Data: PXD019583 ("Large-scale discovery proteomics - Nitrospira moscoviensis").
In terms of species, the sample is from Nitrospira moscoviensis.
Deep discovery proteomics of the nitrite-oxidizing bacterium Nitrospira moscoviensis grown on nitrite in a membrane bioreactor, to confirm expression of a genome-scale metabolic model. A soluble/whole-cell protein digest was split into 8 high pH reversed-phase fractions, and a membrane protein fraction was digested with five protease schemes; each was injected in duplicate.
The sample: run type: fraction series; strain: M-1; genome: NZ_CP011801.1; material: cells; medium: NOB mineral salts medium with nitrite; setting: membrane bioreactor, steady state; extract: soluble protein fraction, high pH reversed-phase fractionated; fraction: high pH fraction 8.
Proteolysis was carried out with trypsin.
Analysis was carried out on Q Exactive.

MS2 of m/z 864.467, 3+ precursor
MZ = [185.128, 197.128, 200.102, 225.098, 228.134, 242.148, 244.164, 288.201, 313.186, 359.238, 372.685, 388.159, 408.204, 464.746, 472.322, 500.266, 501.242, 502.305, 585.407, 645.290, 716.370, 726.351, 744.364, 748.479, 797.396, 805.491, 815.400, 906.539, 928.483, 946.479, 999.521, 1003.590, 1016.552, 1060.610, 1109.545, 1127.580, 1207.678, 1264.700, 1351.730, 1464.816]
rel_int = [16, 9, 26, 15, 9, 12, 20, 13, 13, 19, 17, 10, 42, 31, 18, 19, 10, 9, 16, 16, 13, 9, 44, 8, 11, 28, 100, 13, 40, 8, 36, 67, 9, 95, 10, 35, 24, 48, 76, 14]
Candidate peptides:
- HSYISGVALAQISGFGPTGYLLALR [0.99]
PTMs: none
Chemical formula: C120H187N31O33
Monoisotopic mass: 2590.3908 Da
Share of listed intensity explained: 93%
Taxon: Nitrospira moscoviensis
Observed mass: 2590.379 Da
Fragment matches:
185.128	internal AL
200.102	internal AQ
225.098	b2
228.134	internal GVA
242.148	internal QI
288.201	y2
313.186	internal LAQ
359.238	y3
372.685	b7 2+
388.159	b3
408.204	b8 2+
464.746	b9 2+
472.322	y4
500.266	b10 2+
501.242	b4
585.407	y5
645.290	b6
716.370	a7
726.351	b7-H2O
744.364	b7
797.396	b8-H2O
805.491	y7
815.400	b8
906.539	y8
928.483	b9
999.521	b10
1003.590	y9
1060.610	y10
1127.580	b11
1207.678	y11
1264.700	y12
1351.730	y13
1464.816	y14